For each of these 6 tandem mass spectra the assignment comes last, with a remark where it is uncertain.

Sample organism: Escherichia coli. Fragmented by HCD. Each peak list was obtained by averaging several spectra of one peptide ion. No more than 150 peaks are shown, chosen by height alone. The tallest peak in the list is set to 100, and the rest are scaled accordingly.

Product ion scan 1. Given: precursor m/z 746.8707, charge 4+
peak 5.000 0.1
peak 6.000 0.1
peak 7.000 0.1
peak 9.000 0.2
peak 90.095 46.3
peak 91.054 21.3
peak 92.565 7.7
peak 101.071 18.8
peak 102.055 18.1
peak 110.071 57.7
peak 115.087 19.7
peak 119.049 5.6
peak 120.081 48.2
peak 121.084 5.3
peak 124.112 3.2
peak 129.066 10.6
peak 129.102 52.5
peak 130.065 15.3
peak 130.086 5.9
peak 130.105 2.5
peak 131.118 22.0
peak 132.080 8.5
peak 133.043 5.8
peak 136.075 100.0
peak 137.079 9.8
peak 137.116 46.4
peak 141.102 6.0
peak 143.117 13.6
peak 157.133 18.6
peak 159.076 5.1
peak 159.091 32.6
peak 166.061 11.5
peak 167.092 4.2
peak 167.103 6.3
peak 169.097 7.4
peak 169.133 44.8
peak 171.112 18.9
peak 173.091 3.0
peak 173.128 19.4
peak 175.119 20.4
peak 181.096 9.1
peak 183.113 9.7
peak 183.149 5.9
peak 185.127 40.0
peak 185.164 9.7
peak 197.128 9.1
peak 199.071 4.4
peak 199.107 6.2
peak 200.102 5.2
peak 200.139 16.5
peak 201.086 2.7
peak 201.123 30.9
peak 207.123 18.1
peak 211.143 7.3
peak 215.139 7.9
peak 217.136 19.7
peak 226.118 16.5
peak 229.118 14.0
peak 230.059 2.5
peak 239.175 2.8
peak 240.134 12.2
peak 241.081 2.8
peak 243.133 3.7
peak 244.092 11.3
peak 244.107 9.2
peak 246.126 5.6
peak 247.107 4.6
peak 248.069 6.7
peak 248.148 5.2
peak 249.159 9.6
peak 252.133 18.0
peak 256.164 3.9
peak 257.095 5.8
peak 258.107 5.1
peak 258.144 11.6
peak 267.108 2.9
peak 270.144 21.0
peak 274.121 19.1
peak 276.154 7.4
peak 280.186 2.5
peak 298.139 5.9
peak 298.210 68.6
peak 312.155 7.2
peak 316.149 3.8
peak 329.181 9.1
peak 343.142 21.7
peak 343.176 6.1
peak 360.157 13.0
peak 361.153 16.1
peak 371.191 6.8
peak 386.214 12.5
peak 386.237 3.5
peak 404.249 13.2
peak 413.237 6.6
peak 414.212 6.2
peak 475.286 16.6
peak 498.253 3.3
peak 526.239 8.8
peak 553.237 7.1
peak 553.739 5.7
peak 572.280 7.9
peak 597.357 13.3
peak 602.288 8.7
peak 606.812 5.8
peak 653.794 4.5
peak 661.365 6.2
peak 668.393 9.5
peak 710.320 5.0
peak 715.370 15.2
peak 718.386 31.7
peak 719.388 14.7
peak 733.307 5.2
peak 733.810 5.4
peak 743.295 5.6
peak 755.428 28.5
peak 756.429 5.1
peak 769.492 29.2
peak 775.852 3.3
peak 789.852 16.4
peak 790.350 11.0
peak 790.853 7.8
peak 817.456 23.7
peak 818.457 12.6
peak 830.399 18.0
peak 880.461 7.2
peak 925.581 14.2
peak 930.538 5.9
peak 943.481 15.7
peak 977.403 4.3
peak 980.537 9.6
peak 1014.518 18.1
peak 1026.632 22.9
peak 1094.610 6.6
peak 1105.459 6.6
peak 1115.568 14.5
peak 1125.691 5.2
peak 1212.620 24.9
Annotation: 101.071 (imm. Q), 102.055 (imm. E), 110.071 (imm. H), 129.102 (y1-18), 130.086 (y1-17), 130.105 (y1-18+i), 133.043 (imm. C(cam)), 136.075 (imm. Y), 137.079 (imm. Y+i), 159.091 (imm. W), 240.134 (y6^3), 246.126 (a2), 258.144 (y2-18), 274.121 (b2), 276.154 (y2), 329.181 (internal-AKE), 343.142 (b3-18), 343.176 (internal-VGW), 361.153 (b3), 371.191 (internal-EQL), 386.214 (internal-WAK), 386.237 (y3-18), 404.249 (y3), 414.212 (internal-VGWA), 475.286 (y4), 661.365 (y5), 718.386 (y6), 719.388 (y6+i), 743.295 (internal-PSYHEE), 789.852 (b13^2), 790.350 (b13^2+i), 790.853 (b13^2+2i), 817.456 (y7), 818.457 (y7+i), 930.538 (y8)
Suggested sequence: IC[Carbamidomethyl]SIPHPSYHEEQLAEYIVGWAKEK
P(correct): 90%

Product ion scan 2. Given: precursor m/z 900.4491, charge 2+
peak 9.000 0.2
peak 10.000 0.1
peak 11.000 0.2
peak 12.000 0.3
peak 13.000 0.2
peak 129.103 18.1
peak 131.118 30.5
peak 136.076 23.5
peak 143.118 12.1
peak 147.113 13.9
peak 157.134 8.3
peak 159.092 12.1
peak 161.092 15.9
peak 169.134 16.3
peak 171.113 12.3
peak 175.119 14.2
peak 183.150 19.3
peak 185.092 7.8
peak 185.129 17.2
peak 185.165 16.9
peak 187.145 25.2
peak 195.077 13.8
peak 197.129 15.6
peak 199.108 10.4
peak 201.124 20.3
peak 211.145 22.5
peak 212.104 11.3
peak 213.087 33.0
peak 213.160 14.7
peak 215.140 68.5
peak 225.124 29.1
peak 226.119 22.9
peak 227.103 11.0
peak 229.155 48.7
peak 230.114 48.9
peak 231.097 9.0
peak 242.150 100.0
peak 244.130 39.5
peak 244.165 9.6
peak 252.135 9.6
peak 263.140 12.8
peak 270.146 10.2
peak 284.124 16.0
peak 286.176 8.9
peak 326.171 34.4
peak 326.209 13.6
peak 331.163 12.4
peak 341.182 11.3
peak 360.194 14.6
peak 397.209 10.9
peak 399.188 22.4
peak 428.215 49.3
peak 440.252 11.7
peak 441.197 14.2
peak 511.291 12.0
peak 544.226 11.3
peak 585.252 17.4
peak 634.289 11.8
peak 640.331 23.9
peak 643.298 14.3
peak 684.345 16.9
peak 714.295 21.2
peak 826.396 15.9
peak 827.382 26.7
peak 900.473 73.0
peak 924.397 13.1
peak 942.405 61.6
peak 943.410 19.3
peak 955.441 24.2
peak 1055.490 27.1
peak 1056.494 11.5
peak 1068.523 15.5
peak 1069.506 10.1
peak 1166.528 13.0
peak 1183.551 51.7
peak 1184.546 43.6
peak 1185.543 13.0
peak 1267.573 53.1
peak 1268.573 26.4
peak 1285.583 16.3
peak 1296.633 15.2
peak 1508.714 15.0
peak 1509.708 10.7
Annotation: 161.092 (y2), 225.124 (b2-17), 242.150 (b2), 252.135 (internal-PTA-18), 270.146 (internal-PTA), 286.176 (internal-TLA), 399.188 (internal-PTAE), 440.252 (b4), 511.291 (b5), 585.252 (internal-PTAEGE), 640.331 (b6), 826.396 (b8), 955.441 (b9), 1068.523 (b10), 1166.528 (b11-17), 1183.551 (b11), 1184.546 (b11+i), 1185.543 (b11+2i), 1296.633 (b12), 1508.714 (b14-18), 1509.708 (b14-18+i)
Suggested sequence: IQPTAEGEELDLETLAA
P(correct): 99%

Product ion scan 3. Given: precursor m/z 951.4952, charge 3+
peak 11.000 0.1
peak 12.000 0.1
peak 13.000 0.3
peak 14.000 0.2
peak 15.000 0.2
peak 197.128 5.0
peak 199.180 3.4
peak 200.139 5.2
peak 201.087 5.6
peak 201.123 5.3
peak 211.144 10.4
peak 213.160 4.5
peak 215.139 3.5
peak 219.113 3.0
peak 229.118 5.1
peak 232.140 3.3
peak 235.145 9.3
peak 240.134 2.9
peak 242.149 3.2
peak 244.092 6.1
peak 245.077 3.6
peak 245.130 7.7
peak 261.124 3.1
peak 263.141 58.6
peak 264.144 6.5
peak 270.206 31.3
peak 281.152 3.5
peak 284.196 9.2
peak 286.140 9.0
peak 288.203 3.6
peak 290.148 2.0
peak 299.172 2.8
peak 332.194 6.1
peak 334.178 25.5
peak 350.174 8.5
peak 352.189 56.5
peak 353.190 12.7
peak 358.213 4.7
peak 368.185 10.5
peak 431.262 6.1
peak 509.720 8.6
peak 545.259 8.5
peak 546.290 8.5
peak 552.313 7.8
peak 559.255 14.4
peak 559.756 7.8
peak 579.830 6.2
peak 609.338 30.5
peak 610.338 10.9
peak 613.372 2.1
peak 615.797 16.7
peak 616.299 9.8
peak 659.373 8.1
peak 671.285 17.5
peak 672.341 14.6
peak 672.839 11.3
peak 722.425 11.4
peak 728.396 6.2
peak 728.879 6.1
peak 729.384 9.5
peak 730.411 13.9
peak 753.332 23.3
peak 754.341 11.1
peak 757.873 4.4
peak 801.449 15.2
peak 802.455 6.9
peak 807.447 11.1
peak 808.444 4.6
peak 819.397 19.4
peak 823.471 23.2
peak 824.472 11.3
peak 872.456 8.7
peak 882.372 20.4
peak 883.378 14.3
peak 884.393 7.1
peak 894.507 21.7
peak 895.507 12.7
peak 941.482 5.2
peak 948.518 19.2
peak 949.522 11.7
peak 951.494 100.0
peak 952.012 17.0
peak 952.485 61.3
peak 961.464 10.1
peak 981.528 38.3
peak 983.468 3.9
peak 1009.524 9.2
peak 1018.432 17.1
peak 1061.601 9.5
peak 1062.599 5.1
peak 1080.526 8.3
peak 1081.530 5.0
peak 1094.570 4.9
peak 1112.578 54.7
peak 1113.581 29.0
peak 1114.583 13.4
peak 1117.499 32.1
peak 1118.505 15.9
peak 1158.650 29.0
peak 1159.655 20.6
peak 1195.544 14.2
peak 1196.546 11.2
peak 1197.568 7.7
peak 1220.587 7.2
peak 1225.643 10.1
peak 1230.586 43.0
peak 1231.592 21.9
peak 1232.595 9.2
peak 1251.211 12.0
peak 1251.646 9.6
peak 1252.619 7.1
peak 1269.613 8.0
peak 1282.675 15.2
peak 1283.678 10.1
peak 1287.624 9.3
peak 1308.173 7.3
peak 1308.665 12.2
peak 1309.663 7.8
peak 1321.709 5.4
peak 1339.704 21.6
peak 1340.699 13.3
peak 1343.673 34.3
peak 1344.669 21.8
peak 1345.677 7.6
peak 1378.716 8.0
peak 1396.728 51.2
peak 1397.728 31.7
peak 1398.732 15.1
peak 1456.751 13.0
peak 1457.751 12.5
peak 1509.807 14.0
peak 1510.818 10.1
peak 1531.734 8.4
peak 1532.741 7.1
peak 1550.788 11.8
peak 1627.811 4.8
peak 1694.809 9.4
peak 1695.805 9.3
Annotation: 197.128 (internal-TL-18), 200.139 (b2), 213.160 (internal-VL), 215.139 (internal-TL), 245.130 (internal-IM), 284.196 (internal-LIG), 288.203 (y2), 509.720 (b9^2), 545.259 (b5), 552.313 (y4), 559.255 (b10^2), 559.756 (b10^2+i), 609.338 (y5), 610.338 (y5+i), 615.797 (b11^2), 616.299 (b11^2+i), 672.341 (b12^2), 672.839 (b12^2+i), 722.425 (y6), 728.879 (b13^2), 729.384 (b13^2+i), 823.471 (y7), 824.472 (y7+i), 894.507 (y8), 895.507 (y8+i), 951.494 (precursor^3), 981.528 (y9), 1018.432 (b9), 1094.570 (y10-18), 1112.578 (y10), 1113.581 (y10+i), 1114.583 (y10+2i), 1117.499 (b10), 1118.505 (b10+i), 1230.586 (b11), 1231.592 (b11+i), 1232.595 (b11+2i), 1282.675 (y12), 1283.678 (y12+i), 1321.709 (y13-18), 1339.704 (y13), 1340.699 (y13+i), 1343.673 (b12), 1344.669 (b12+i), 1345.677 (b12+2i), 1378.716 (y14-18), 1396.728 (y14), 1397.728 (y14+i), 1398.732 (y14+2i), 1456.751 (b13), 1457.751 (b13+i), 1509.807 (y15), 1510.818 (y15+i), 1627.811 (b16)
Suggested sequence: KASEEQETDVLLIGGGIMSATLGTYLR
P(correct): 99%

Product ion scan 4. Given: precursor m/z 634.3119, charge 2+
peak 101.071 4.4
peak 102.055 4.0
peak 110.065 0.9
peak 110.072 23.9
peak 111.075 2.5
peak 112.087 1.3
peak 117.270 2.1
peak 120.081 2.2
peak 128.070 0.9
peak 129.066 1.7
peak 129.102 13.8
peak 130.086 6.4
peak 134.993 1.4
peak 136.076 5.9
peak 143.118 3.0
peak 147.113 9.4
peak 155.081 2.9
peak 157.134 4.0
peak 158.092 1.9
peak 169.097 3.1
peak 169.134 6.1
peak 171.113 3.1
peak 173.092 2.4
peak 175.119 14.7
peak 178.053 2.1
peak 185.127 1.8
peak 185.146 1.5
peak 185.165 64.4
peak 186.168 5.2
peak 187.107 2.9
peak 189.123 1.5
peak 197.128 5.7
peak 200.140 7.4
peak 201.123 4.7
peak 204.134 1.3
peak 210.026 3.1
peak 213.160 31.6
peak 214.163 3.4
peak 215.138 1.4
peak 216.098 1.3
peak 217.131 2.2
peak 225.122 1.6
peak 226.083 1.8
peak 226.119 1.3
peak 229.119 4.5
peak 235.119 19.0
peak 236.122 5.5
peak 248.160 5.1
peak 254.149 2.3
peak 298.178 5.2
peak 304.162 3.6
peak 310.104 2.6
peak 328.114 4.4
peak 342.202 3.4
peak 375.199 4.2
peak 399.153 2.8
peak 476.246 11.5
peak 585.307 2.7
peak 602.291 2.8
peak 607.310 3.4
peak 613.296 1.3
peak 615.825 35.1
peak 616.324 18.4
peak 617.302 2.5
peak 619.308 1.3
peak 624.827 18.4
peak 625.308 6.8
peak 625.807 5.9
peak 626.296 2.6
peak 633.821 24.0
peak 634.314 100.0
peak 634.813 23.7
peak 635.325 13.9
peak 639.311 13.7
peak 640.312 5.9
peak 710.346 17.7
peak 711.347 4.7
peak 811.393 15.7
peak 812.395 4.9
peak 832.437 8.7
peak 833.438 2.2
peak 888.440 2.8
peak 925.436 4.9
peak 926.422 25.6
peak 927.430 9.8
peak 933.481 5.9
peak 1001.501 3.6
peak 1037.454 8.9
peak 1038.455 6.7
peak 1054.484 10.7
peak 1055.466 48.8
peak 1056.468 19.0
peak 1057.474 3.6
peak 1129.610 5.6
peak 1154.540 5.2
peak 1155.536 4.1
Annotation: 102.055 (imm. E), 112.087 (imm. R-17), 136.076 (imm. Y), 155.081 (internal-TA-18), 158.092 (y1-17), 173.092 (internal-TA), 175.119 (y1), 185.165 (a2), 186.168 (a2+i), 201.123 (internal-VE-28), 213.160 (b2), 214.163 (b2+i), 229.119 (internal-VE), 304.162 (y2), 342.202 (b3), 375.199 (y3), 476.246 (y4), 625.308 (precursor-18^2), 625.807 (precursor-18^2+i), 634.314 (precursor^2), 634.813 (precursor^2+i), 635.325 (precursor^2+2i), 639.311 (y5), 640.312 (y5+i), 710.346 (y6), 711.347 (y6+i), 811.393 (y7), 812.395 (y7+i), 926.422 (y8), 927.430 (y8+i), 1037.454 (y9-18), 1038.455 (y9-18+i), 1055.466 (y9), 1056.468 (y9+i), 1057.474 (y9+2i), 1154.540 (y10), 1155.536 (y10+i)
Suggested sequence: IVEN[Deamidated]TAYTAER
P(correct): 99%

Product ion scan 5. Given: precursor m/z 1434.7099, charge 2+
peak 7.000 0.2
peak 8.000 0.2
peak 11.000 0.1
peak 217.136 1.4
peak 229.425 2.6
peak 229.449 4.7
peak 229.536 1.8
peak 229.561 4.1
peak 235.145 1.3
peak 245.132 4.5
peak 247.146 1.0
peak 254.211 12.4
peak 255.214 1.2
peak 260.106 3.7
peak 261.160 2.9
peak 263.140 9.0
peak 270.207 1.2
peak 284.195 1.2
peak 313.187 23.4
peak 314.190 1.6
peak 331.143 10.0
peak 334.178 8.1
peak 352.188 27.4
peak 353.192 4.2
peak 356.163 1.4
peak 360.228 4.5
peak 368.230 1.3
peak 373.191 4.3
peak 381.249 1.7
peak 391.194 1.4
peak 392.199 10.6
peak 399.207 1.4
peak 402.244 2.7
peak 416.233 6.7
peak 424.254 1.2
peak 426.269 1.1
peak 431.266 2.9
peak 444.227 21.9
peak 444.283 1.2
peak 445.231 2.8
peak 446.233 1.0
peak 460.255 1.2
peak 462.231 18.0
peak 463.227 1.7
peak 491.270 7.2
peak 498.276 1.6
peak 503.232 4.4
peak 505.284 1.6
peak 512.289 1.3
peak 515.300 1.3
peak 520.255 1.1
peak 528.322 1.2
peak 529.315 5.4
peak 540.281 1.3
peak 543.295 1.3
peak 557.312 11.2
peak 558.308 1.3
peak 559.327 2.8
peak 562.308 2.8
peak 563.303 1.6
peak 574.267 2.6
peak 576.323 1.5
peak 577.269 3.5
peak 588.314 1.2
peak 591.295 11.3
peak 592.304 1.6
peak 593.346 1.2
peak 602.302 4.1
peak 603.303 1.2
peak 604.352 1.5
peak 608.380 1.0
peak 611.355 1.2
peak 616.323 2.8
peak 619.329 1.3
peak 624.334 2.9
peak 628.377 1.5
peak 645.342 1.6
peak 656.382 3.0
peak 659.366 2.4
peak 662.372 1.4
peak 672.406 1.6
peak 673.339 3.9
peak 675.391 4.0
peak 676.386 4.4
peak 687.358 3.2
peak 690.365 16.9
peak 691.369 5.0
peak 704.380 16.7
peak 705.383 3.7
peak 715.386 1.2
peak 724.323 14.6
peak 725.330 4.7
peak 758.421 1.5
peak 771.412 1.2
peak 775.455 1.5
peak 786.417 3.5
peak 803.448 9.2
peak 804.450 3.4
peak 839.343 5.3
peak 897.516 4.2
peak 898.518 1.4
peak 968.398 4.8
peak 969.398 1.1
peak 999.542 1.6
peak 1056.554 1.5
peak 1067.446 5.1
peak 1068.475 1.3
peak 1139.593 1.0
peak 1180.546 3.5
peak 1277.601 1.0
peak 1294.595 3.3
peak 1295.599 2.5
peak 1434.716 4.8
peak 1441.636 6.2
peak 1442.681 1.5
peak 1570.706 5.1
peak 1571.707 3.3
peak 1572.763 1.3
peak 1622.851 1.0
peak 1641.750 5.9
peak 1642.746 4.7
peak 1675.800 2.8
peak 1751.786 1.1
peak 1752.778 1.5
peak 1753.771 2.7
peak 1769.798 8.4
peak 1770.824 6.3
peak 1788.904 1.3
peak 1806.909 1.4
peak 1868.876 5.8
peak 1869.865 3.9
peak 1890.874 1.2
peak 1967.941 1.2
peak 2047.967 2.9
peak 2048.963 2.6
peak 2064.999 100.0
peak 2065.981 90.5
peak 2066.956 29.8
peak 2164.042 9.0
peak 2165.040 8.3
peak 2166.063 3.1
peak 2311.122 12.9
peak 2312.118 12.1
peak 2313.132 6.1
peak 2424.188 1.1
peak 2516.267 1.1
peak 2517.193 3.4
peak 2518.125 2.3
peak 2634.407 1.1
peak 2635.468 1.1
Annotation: 313.187 (b3), 314.190 (b3+i), 331.143 (internal-AQM), 360.228 (internal-IFV), 373.191 (internal-QMI), 391.194 (y3), 392.199 (internal-MIF), 416.233 (a4), 444.227 (b4), 445.231 (b4+i), 446.233 (b4+2i), 462.231 (y4), 463.227 (y4+i), 491.270 (internal-MIFV), 520.255 (internal-QMIF), 529.315 (a5), 540.281 (b5-17), 557.312 (b5), 558.308 (b5+i), 676.386 (a6), 687.358 (b6-17), 704.380 (b6), 705.383 (b6+i), 724.323 (y6), 725.330 (y6+i), 775.455 (a7), 786.417 (b7-17), 803.448 (b7), 804.450 (b7+i), 839.343 (y7), 968.398 (y8), 969.398 (y8+i), 1067.446 (y9), 1180.546 (y10), 1294.595 (y11), 1295.599 (y11+i), 1434.716 (precursor^2), 1441.636 (y12), 1570.706 (y13), 1571.707 (y13+i), 1641.750 (y14), 1642.746 (y14+i), 1752.778 (y15-18), 1753.771 (y15-17), 2047.967 (y18-18), 2048.963 (y18-18+i)
Suggested sequence: IAQMIFVPVVQ[Deamidated]AEFNLVEDFDATDR
P(correct): 70%
Also possible: IAQ[Deamidated]MIFVPVVQAEFNLVEDFDATDR, probability 25%

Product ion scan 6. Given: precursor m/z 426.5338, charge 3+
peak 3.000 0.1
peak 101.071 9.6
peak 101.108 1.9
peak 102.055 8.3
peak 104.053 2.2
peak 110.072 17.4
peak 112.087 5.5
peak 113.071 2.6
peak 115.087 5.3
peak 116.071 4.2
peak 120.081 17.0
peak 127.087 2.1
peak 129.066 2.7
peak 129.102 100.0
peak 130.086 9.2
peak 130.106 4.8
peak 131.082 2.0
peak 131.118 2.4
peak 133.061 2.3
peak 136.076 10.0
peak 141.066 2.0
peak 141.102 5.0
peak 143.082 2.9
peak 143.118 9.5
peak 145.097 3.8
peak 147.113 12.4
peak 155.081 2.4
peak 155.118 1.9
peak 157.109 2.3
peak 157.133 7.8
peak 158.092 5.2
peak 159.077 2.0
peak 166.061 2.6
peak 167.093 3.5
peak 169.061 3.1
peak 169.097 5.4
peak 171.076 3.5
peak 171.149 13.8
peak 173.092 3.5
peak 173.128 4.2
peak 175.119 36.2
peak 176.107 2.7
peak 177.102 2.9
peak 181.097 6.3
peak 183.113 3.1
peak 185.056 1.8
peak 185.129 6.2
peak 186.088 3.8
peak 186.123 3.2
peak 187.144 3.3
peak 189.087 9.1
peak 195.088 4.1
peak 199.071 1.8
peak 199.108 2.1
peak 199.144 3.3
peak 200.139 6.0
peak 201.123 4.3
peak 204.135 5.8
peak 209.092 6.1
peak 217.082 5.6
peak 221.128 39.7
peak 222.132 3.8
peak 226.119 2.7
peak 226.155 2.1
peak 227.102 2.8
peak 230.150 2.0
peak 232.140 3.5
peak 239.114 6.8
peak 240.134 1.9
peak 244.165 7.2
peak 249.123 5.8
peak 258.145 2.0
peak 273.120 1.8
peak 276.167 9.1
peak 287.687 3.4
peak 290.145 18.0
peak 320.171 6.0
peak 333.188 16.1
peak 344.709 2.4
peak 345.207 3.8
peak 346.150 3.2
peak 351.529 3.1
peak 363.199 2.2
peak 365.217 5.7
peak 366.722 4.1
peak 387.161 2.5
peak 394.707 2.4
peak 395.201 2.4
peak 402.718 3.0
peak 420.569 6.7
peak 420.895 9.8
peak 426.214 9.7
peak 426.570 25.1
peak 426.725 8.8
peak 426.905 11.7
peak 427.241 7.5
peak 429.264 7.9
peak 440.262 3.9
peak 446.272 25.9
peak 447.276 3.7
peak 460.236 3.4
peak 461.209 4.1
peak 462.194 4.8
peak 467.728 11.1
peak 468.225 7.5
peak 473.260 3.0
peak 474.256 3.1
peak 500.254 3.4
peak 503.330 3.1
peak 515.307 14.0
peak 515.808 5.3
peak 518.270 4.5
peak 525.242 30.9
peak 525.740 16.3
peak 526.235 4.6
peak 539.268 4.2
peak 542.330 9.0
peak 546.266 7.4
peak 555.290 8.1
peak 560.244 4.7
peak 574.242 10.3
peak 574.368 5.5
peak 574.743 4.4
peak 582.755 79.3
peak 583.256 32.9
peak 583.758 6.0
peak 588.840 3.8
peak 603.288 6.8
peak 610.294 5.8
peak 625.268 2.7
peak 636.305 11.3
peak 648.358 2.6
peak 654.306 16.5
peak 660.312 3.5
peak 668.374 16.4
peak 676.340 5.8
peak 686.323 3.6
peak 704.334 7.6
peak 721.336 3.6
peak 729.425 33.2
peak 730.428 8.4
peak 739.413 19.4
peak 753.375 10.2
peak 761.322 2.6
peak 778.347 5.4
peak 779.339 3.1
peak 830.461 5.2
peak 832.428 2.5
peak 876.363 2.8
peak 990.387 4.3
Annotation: 112.087 (imm. R-17), 136.076 (imm. Y), 157.109 (y1-18), 158.092 (y1-17), 175.119 (y1), 201.123 (a2), 273.120 (y2-17), 290.145 (y2), 387.161 (y3-17), 426.214 (internal-DRGP), 461.209 (y4), 467.728 (y8^2), 468.225 (y8^2+i), 525.242 (y9^2), 525.740 (y9^2+i), 526.235 (y9^2+2i), 574.242 (y10-17^2), 574.743 (y10-17^2+i), 582.755 (y10^2), 583.256 (y10^2+i), 583.758 (y10^2+2i), 636.305 (b6-18), 761.322 (y7-17), 778.347 (y7), 779.339 (y7+i)
Suggested sequence: IN[Deamidated]DRGPYGNDR
P(correct): 99%